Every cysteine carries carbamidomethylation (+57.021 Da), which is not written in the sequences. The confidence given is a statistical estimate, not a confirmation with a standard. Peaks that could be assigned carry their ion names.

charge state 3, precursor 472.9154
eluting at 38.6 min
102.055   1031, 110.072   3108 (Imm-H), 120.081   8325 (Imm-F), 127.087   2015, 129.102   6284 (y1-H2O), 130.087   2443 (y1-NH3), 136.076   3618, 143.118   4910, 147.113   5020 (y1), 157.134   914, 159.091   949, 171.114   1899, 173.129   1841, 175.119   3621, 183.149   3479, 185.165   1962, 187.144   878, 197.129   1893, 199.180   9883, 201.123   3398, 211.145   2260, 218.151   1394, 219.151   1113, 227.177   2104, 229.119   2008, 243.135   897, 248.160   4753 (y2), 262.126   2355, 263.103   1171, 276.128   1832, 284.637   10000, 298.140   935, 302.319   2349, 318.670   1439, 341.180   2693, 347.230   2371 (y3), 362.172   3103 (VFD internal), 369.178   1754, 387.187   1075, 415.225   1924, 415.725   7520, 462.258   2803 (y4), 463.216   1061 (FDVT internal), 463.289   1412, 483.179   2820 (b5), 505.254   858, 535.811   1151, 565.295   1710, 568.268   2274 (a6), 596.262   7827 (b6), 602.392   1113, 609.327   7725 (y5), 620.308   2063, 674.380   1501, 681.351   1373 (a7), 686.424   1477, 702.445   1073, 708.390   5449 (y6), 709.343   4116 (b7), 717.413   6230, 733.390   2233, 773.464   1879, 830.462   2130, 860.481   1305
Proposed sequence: GAHGCLLVFDVTK, probability 99%
Modifications: only the fixed ones
Molecular formula: C63H101N17O18S
Source protein: Rab11/ Small GTPase (QR46_4767, A0A132NMH9)
Protein positions: 84-96
Observed mass: 1415.724 Da
Order taken from the database: G1-C5

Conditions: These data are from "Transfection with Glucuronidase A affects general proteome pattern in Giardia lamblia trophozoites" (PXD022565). organism=Giardia duodenalis assemblage B. Cleaved with trypsin. Tandem mass spectra were obtained on Q Exactive HF by means of HCD fragmentation.